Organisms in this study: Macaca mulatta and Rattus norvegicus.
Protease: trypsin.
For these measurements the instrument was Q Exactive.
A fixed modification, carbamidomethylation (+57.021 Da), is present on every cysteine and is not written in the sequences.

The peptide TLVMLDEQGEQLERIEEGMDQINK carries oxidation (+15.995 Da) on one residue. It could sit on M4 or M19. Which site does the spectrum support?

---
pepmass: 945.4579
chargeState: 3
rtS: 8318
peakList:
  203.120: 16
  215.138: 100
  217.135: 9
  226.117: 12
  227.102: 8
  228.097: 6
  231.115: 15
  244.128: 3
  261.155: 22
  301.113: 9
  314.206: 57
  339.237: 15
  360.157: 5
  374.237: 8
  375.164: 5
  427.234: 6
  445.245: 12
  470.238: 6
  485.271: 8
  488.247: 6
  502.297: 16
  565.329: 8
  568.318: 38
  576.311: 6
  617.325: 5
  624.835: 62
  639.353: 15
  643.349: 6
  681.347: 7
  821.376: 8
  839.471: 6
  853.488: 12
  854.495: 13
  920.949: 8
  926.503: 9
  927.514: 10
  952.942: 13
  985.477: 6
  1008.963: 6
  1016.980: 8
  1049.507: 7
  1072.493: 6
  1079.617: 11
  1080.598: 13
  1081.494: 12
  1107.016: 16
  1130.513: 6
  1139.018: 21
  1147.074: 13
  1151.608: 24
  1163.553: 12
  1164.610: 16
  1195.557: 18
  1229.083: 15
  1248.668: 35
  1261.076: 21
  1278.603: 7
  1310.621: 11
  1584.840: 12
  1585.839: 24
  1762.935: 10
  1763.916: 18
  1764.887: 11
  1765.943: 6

On the basis of y(16)^2+ at 952.942, y(19)^2+ at 1139.018 and y(20)^2+ at 1195.557, the site that fits is M19, not M4. Modified at M19: TLVMLDEQGEQLERIEEGM(ox)DQINK.

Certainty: 99%
Annotation: 215.138: b(2) | 314.206: b(3) | 261.155: y(2) | 1139.018: y(19)^2+ | 1261.076: y(21)^2+ | 1195.557: y(20)^2+ | 502.297: y(4) | 1107.016: y(19)-64^2+ | 1229.083: y(21)-64^2+ | 952.942: y(16)^2+ | 1081.494: y(18)^2+ | 1163.553: y(20)-64^2+ | 445.245: b(4) | 1310.621: y(22)^2+ | 485.271: y(4)-17 | 821.376: y(7) | 920.949: y(16)-64^2+ | 374.237: y(3) | 1016.980: y(17)^2+ | 1049.507: y(18)-64^2+ | 1278.603: b(22)-18^2+ | 1072.493: y(18)-18^2+ | 427.234: b(4)-18 | 1130.513: y(19)-17^2+ | 617.325: y(5) | 360.157: internal MLD | 244.128: y(2)-17
Looks chimeric with: GSTFLPEPLKPQAAFPPQSSLAPPAQR (3+, m/z 944.84): 568.318: y(5) | 639.353: y(6) | 839.471: y(8) | 926.503: y(9) | 1151.608: y(11) | 1248.668: y(12) | 1584.840: b(15)